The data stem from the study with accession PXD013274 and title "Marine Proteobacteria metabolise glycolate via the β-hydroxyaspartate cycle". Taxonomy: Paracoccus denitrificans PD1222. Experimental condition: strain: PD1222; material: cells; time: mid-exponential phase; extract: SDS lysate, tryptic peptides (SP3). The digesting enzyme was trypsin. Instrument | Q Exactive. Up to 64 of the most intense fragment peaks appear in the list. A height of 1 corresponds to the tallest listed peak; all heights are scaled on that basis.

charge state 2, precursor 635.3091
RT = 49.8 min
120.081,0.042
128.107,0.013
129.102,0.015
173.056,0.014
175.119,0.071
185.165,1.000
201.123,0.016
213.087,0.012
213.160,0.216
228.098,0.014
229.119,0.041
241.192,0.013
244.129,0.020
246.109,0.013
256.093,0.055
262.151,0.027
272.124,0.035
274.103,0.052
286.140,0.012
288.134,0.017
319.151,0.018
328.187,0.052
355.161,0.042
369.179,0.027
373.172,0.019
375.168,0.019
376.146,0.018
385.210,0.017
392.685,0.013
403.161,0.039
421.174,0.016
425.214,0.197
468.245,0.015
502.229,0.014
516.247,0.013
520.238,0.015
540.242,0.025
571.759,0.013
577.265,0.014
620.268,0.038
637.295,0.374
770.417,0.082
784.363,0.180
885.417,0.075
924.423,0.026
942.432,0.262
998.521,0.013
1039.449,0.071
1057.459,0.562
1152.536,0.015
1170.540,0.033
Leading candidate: VIDGTFPDYSR
Reliability: 99%
Next best: none found
Modifications: none
Intensity explained: 89%
Bond coverage: 10 of 10
Source protein: Beta sliding clamp (Pden_2834, A1B5X4)
Residues: 242-252
Species: Paracoccus denitrificans
Neutral mass: 1268.604 Da
Interpreted peaks:
- 120.081: imm F
- 173.056: int DG
- 175.119: y1
- 185.165: a2
- 201.123: int ID-CO
- 213.087: int PD
- 213.160: b2
- 229.119: int ID
- 256.093: int DGT-H2O
- 262.151: y2
- 274.103: int DGT
- 286.140: int IDG
- 319.151: y5++
- 328.187: b3
- 385.210: b4
- 392.685: y6++
- 421.174: int DGTF
- 425.214: y3
- 468.245: b5-H2O
- 540.242: y4
- 577.265: y10-NH3++
- 620.268: y5-NH3
- 637.295: y5
- 784.363: y6
- 885.417: y7
- 924.423: y8-H2O
- 942.432: y8
- 1039.449: y9-H2O
- 1057.459: y9
- 1152.536: y10-H2O
- 1170.540: y10